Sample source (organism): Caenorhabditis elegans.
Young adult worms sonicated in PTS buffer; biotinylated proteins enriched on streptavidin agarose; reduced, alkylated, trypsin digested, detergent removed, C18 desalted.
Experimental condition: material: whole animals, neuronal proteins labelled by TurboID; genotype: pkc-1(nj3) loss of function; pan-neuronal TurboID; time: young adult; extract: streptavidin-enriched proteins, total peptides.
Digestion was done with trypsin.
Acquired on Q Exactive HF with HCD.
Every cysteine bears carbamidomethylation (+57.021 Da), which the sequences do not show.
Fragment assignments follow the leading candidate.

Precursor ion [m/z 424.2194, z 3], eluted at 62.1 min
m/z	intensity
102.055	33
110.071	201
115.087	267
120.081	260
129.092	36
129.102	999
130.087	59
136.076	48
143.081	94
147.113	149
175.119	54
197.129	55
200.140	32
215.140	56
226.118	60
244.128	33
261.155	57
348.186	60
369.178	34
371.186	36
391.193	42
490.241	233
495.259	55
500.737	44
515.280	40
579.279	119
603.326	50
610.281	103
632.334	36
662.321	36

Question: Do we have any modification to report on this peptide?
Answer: No, there is none to report.

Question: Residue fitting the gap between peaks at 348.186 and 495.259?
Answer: The observed gap, 147.073, agrees with the residue mass of phenylalanine (F), 147.068.

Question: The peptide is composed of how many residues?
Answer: 11 amino acid residues.

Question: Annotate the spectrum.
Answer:
115.087: a2
120.081: immonium F
129.102: y1-H2O
130.087: y1-NH3
143.081: b2
147.113: y1
244.128: y2-NH3
261.155: y2
348.186: y3
495.259: y4
500.737: y8²⁺
610.281: y5

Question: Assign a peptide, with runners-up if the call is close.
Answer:
  AAKFDKDFSNK	99%